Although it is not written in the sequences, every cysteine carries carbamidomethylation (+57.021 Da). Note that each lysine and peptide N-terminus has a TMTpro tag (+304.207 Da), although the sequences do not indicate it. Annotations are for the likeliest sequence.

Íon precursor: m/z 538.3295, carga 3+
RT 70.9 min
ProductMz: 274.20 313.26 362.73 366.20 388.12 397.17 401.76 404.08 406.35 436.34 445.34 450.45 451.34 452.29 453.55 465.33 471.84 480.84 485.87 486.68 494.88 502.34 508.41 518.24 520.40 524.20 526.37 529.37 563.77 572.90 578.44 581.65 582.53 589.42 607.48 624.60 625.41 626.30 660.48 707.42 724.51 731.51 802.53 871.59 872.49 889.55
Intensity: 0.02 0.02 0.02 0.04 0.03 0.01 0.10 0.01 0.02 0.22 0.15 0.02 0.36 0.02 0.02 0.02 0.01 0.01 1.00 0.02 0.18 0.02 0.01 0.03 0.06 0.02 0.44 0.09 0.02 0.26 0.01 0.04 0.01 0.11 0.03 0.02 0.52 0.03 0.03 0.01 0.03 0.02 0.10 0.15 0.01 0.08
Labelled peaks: 362.73 (y4^2) | 401.76 (b5^2) | 436.34 (b6-H2O^2) | 445.34 (b6^2) | 451.34 (y1) | 452.29 (y1 13C) | 485.87 (b7-H2O^2) | 494.88 (b7^2) | 520.40 (y2-H2O) | 529.37 (b8-H2O^2) | 572.90 (b9-H2O^2) | 589.42 (y9-H2O^2) | 607.48 (y3-H2O) | 625.41 (y3) | 626.30 (y3 13C) | 660.48 (b3) | 724.51 (y4) | 731.51 (b4) | 802.53 (b5) | 871.59 (b6-H2O) | 872.49 (b6-H2O 13C) | 889.55 (b6)
Suggested sequence: LLEAASVSSK
Estimated probability: 99%
Formula: C59[13C]14H127N13[15N]4O22
Theoretical neutral mass: 1611.9693 Da
Share of listed intensity explained: 80%
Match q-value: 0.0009
Protein: Desmoplakin (DSP, P15924)
Protein positions: 2802-2811
Observed mass: 1611.967 Da

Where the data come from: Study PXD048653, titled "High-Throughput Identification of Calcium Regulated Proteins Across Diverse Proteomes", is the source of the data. Species: Homo sapiens. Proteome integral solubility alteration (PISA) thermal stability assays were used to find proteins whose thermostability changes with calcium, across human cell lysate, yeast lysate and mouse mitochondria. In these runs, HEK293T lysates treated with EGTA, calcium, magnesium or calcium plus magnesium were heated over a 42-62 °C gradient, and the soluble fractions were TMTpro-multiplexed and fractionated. HEK293T lysate mixed with EGTA, CaCl2, MgCl2 or both, heated 42-62 °C, soluble fraction collected; reduced, alkylated, SP3 cleanup, LysC/trypsin digestion, TMTpro labelling, fractionation; Orbitrap Eclipse LC-MS/MS. Conditions of this sample: strain: HEK293T; material: cell lysate, soluble fraction after heating; treatment: thermal gradient 42-62 °C (PISA); fraction: 2. The protein sample was treated with trypsin for digestion. Acquired on Orbitrap Eclipse with CID. Fragment tolerance: 0.5 m/z.